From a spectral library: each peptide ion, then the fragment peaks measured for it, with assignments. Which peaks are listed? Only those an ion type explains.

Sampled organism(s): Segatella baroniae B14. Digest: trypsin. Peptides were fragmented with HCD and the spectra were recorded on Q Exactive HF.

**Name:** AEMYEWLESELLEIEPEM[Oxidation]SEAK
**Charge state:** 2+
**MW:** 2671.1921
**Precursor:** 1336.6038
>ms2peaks
201.087|7 = b2
293.112|8 = internal YE
332.128|10 = b3
424.153|9 = internal EMY
429.211|6 = internal EWL
479.195|7 = internal YEW
495.191|7 = b4
581.259|11 = y5
624.236|10 = b5
743.359|39 = y7-CH4SO
789.338|6 = y7-H2O
807.354|100 = y7
810.307|13 = b6
918.386|18 = y8-H2O
923.393|16 = b7
936.398|37 = y8
985.480|14 = y9-CH4SO
1049.479|23 = y9
1052.436|14 = b8
1114.524|14 = y10-CH4SO
1121.463|6 = b9-H2O
1139.477|6 = b9
1160.511|9 = y10-H2O
1178.528|31 = y10
1250.517|7 = b10-H2O
1291.610|32 = y11
1340.695|11 = y12-CH4SO
1381.599|8 = b11
1404.679|19 = y12
1533.723|8 = y13
1556.761|8 = y14-CH4SO
1620.794|21 = y14
1749.792|19 = y15
1798.896|7 = y16-CH4SO
1862.860|11 = y16
2048.940|6 = y17
//
Posterior probability: 99%